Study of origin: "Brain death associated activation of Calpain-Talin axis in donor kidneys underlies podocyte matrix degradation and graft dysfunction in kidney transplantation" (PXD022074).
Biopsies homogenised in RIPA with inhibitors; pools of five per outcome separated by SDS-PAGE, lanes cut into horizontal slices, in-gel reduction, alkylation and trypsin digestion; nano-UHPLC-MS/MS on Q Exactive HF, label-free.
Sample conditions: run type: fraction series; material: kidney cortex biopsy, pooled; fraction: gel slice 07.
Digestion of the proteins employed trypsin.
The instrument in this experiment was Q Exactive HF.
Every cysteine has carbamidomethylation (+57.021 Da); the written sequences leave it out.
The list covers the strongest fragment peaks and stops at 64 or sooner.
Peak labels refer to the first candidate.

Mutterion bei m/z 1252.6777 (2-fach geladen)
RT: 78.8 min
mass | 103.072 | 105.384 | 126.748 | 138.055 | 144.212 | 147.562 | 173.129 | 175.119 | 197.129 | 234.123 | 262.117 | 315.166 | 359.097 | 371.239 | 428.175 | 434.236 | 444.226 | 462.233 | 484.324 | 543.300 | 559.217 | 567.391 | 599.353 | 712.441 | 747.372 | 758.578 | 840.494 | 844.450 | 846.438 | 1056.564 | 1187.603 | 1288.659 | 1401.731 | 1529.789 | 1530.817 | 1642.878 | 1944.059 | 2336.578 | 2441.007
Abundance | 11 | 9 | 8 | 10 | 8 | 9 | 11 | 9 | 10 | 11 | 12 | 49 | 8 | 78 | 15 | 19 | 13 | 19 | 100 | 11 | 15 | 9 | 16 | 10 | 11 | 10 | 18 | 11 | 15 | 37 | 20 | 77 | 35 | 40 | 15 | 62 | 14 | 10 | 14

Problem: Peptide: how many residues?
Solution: Residue count: 22.

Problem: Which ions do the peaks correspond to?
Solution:
a2: 173.129
y1: 175.119
internal PV: 197.129
internal NF-CO: 234.123
internal NF: 262.117
b3: 315.166
y3: 371.239
a4: 434.236
b4-H2O: 444.226
b4: 462.233
y4: 484.324
b5-H2O: 543.300
y5: 599.353
y6: 712.441
y7: 840.494
b8-H2O: 844.450
y9: 1056.564
y10: 1187.603
y11: 1288.659
y12: 1401.731
y13: 1529.789
y14: 1642.878
y17: 1944.059

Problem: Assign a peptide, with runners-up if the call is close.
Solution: SLNFVSTLLQITMSEQLDLPVR (confidence 0.99)

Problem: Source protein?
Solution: Importin-7 (IPO7, O95373), residues 32 to 53.

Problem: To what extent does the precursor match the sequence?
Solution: From the calculated m/z, 1252.6751, an error of +2.1 ppm follows.

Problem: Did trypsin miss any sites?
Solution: None present.